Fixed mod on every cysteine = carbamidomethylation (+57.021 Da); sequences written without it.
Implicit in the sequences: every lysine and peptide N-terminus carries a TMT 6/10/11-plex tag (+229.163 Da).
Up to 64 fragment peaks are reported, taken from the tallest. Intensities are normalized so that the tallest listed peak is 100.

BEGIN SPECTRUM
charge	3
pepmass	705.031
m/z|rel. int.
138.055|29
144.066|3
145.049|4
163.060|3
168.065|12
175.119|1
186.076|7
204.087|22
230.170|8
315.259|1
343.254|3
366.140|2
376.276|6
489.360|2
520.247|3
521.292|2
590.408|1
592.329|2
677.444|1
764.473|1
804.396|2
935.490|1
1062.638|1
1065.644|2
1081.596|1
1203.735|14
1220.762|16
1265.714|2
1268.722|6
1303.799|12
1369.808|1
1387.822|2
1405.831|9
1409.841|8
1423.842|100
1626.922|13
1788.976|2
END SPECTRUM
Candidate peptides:
#1 LN(+892.32)SSTIK (highly likely)
Chemical formula: C82[13C]8H155N13[15N]2O41 | Explained intensity: 75% | Bond coverage: 6 of 6 | From protein: Lysosome-associated membrane glycoprotein 2 (LAMP2, P13473) | Residues: 274-280 | Observed mass: 2112.071 Da | Order not shown by the fragments: none
Ions assigned:
- HexNAc fragment oxonium, 138.055
- HexNAc fragment oxonium, 144.066
- HexNAc-2H2O oxonium, 168.065
- HexNAc-H2O oxonium, 186.076
- HexNAc oxonium, 204.087
- intact tag, 230.170
- a1, 315.259
- b1, 343.254
- HexHexNAc oxonium, 366.140
- y1, 376.276
- y2, 489.360
- y3, 590.408
- y4, 677.444
- y5, 764.473
- Y0, 1220.762
- Y1, 1423.842
- Y2, 1626.922
- Y3, 1788.976

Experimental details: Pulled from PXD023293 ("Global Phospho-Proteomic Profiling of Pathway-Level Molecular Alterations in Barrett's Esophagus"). Sample from Homo sapiens. Sample details: material: esophageal biopsy; multiplexed: Barrett's esophagus, paired adjacent normal and non-Barrett's control biopsies. The enzyme used for digestion was trypsin. Spectra were acquired on Q Exactive HF-X. The peak lists were processed by MaxQuant, which moves fragments of known charge to their 1+ m/z.